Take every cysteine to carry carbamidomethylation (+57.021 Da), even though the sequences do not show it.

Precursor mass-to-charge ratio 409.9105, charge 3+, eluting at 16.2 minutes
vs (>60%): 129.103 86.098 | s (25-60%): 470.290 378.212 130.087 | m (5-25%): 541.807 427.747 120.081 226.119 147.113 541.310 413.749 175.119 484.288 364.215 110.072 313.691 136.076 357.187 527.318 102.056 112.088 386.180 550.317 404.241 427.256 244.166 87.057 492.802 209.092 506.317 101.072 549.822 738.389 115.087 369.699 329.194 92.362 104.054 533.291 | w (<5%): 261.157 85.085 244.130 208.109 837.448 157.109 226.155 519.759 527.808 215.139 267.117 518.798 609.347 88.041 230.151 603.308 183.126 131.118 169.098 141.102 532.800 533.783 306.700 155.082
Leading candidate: RAELREVLNK
Chance of being right: 99%
Chemical formula: C52H94N18O16
Precursor mass error: +0.1 ppm
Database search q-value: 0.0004
Observed mass: 1226.710 Da
Order not shown by the fragments: R1-E3, L4-R5
Peak annotations:
147.113: y1+ +K
261.157: y2+ +N
357.187: b3+ +RAE
313.691: b5++ +LR
378.212: b6++ +E
427.747: b7++ +V
484.288: b8++ +L
541.310: b9++ +N
129.103: y1-H2O+
130.087: y1-NH3+
244.130: y2-NH3+
609.347: b5-NH3+
738.389: b6-NH3+
369.699: b6-NH3++
532.800: b9-NH3++
329.194: a3+
86.098: L/I immonium
87.057: N immonium
102.056: E immonium
112.088: R-NH3 immonium
541.807: b9++ iso1

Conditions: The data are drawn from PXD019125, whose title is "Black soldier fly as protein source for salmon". The sample originates from Salmo salar. Experimental condition: material: skin mucus; time: 7 weeks of feeding. Digest: trypsin. Acquired on Q Exactive with HCD.